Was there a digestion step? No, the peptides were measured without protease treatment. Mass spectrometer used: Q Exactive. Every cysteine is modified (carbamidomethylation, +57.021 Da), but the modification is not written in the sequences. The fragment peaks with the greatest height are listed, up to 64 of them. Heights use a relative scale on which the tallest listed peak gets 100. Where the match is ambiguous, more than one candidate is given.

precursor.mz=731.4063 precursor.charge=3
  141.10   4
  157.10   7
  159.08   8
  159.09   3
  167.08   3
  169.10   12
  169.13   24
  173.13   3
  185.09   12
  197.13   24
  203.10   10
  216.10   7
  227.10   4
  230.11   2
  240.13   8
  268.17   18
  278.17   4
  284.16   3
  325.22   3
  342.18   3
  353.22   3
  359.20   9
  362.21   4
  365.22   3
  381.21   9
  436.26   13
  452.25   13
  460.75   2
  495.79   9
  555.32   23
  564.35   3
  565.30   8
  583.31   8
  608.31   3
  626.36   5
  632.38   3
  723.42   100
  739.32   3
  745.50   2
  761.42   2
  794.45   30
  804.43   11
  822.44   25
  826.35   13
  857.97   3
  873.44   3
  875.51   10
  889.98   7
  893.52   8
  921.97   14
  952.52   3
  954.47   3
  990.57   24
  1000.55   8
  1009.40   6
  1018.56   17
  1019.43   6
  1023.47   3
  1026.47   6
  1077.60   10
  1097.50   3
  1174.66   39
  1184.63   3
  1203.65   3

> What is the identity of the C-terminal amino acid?
R = arginine.

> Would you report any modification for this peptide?
No, there is none to report.

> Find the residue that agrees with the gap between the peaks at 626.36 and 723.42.
gap=97.06; residue=proline (P); residue mass=97.05

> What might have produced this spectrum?
EEKPVPAAPVPSPVAPAPVPSR
Match probability: 0.99

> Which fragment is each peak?
mz,ion
141.10,internal PA-CO
169.10,internal PA
169.13,internal PV-CO
185.09,b3-H2O++
197.13,internal PV
240.13,internal PAA
268.17,internal VPA
278.17,y5++
284.16,internal VPS
325.22,internal KPV
342.18,y3-NH3+
359.20,y3+
362.21,y7++
365.22,internal PVPA
381.21,internal PVPS
436.26,internal PVPAA
452.25,internal PSPVA
495.79,y10++
555.32,y5+
565.30,b5-H2O+
583.31,b5+
626.36,y6+
723.42,y7+
794.45,y8+
804.43,b8-H2O+
822.44,b8+
875.51,y9-H2O+
893.52,y9+
990.57,y10+
1000.55,b10-H2O+
1018.56,b10+
1077.60,y11+
1174.66,y12+
1184.63,b12-H2O+

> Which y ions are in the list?
y3, y5, y6, y7, y8, y9, y10, y11 and y12.

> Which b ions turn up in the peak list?
b5, b8 and b10.

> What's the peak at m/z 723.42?
The ion observed at m/z 723.42 is y7+. It represents the last 7 residues (PAPVPSR), charge 1+.